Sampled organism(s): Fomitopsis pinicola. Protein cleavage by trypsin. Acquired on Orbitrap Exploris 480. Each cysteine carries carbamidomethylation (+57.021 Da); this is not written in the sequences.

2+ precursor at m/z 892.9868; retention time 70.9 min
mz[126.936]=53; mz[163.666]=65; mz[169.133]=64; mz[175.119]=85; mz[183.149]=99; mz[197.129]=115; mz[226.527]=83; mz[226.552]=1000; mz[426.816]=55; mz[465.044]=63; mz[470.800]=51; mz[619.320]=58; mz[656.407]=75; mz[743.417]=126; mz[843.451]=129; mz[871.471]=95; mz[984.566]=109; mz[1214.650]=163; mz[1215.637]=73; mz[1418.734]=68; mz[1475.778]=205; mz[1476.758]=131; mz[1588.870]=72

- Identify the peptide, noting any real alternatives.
  VPLGGFTELQGVQGVQR
Posterior probability: 99%
Other contenders: none found

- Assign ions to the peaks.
  y1 = 175.119 | y7 = 743.417 | y8 = 871.471 | y9 = 984.566 | y11 = 1214.650 | y13 = 1418.734 | y14 = 1475.778 | y15 = 1588.870 | y16++ = 843.451 | b2 = 197.129 | a2 = 169.133

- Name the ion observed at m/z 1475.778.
  m/z 1475.778 is due to y14, that is, the last 14 residues (GGFTELQGVQGVQR), charge 1+.

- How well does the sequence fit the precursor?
  Calculated m/z: 892.9863; error: +0.5 ppm.